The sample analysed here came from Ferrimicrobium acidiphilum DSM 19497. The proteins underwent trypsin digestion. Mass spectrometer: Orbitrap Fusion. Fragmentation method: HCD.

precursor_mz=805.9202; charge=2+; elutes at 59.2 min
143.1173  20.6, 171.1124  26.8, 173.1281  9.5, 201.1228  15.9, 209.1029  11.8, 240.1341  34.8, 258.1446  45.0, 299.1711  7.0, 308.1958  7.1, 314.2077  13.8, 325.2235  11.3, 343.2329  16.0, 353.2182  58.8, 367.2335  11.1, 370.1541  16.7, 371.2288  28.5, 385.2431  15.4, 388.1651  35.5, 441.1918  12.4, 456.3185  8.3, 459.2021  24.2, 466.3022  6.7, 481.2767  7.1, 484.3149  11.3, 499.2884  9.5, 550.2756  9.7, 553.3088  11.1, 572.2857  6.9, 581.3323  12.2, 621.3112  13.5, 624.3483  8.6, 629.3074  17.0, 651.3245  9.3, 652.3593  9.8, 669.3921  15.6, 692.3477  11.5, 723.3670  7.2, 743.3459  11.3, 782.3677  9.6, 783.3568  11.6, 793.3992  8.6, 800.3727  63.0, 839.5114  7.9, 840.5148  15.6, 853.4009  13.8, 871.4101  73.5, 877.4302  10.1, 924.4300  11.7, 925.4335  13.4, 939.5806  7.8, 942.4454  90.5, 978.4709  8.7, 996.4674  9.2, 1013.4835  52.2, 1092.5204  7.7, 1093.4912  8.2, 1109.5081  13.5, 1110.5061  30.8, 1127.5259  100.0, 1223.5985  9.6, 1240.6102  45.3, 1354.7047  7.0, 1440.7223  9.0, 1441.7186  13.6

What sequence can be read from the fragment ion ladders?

The precursor at m/z 805.9202 with charge 2+ has a neutral mass of 1609.826 Da.

y-ion ladder, read starting at the C-terminus, from H2O plus a proton (19.018):
y 388.1651: +369.1473 = an unread stretch
y 459.2021: +71.0370 = A
y 572.2857: +113.0836 = L/I
y 629.3074: +57.0217 = G
y 743.3459: +114.0385 = N
y 800.3727: +57.0268 = G
y 871.4101: +71.0374 = A
y 942.4454: +71.0353 = A
y 1013.4835: +71.0381 = A
y 1127.5259: +114.0424 = N
y 1240.6102: +113.0843 = L/I
y 1440.7223: +200.1121 = possibly L/I + S, or T + V
Intact peptide (MH+) less the final y ion: 170.11 = possibly A + V, or G + L/I

Stepping through the b ions from the N-terminus, beginning from a proton (1.007):
b2 171.1124: +170.1051 = possibly A + V, or G + L/I
b3 258.1446: +87.0322 = S
b4 371.2288: +113.0842 = L/I
b5 484.3149: +113.0861 = L/I
b7 669.3921: +185.0772 = possibly A + N, or G + Q

So far the sequence reads [gap 170.1051]SLLNAAAGNGLA[gap 369.1473], with masses in place of the unread parts. Each L may be isoleucine.

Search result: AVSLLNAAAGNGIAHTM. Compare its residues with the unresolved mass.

170.1051: AV, 170.106 by calculation
369.1473: HTM, 369.147 by calculation
Peptide mass: 1609.825 Da (calculated).

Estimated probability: 0.99
Ions assigned:
- y12, 1127.5259
- y10, 942.4454
- y9, 871.4101
- y8, 800.3727
- b4-18, 353.2182
- y11, 1013.4835
- y13, 1240.6102
- b3, 258.1446
- y3, 388.1651
- b3-18, 240.1341
- y12-17, 1110.5061
- b4, 371.2288
- b2, 171.1124
- y4, 459.2021
- a2, 143.1173
- y6, 629.3074
- y3-18, 370.1541
- a4, 343.2329
- SL internal, 201.1228
- b7, 669.3921
- SLL internal, 314.2077
- y9-18, 853.4009
- y15+i, 1441.7186
- y12-18, 1109.5081
- y10-18+i, 925.4335
- y4-18, 441.1918
- b6-17, 581.3323
- AH internal, 209.1029
- y10-18, 924.4300
- b5, 484.3149
- y7, 743.3459
- y8-18, 782.3677
- SL-28 internal, 173.1281
- y15, 1440.7223
- a5, 456.3185
- LNA internal, 299.1711
- y5, 572.2857
- b5-18, 466.3022